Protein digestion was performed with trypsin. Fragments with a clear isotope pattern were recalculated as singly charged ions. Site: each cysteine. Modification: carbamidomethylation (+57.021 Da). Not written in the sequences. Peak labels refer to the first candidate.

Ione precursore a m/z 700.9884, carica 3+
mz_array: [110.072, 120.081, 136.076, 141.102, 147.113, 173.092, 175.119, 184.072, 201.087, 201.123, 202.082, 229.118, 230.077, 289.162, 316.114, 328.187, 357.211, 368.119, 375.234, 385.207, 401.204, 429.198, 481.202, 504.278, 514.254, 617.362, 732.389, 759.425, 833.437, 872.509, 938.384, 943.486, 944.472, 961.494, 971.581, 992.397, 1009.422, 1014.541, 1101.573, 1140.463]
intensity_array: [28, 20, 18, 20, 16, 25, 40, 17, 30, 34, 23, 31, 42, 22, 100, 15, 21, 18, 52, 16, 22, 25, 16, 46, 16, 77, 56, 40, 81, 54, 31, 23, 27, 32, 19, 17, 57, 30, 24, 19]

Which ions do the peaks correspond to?
175.12 y1+, 375.23 y3+, 504.28 y4+, 617.36 y5+, 732.39 y6+, 833.44 y7+, 961.49 y8+, 230.08 b2+, 938.38 b8+, 1009.42 b9+, 1140.46 b10+, 943.49 y8-H2O+, 944.47 y8-NH3+, 992.40 b9-NH3+, 202.08 a2+, 201.12 int SL, 229.12 int DI, 368.12 int DDH, 481.20 int IDDH, 110.07 immonium H

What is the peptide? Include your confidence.
NDIDDHLDAMQTDLESLR
Confidence: very high

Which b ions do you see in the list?
b2, b8, b9 and b10.

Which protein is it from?
Heat shock factor protein isoform X1 (LOC118272871, A0A9R0D9I8, Spodoptera frugiperda), residues 559 to 576 (not unique: other genes encoding it, 3).